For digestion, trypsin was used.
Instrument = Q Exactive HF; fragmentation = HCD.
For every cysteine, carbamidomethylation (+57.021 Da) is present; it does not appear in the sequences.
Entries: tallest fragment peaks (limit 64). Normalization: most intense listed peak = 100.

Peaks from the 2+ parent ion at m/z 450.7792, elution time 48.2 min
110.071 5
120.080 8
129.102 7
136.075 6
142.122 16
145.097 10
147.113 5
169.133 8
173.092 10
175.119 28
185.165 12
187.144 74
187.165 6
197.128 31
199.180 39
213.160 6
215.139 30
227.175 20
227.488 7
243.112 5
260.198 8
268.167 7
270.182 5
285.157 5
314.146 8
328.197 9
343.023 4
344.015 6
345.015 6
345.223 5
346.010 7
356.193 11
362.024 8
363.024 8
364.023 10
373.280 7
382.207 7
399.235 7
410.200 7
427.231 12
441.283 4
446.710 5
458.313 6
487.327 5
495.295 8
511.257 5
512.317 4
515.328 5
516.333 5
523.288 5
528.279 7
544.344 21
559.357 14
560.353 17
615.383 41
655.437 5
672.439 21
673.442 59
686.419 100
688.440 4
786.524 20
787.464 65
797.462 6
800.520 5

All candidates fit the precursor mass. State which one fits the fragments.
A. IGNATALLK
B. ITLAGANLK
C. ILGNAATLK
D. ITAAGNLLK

D: ITAAGNLLK. Totals of matched b and y ions: 7 for A, 5 for B, 4 for C and 10 for D.

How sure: 99%
Assigned peaks:
686.42  y7
187.14  a2
787.46  y8
615.38  y6
199.18  int LL-CO
197.13  b2-H2O
215.14  b2
544.34  y5
227.18  int LL
356.19  int AGNL
173.09  int TA
145.10  int TA-CO
260.20  y2
314.15  int AAGN
268.17  b3-H2O
373.28  y3
528.28  b6
129.10  y1-H2O
147.11  y1
487.33  y4
511.26  b6-NH3
285.16  int GNL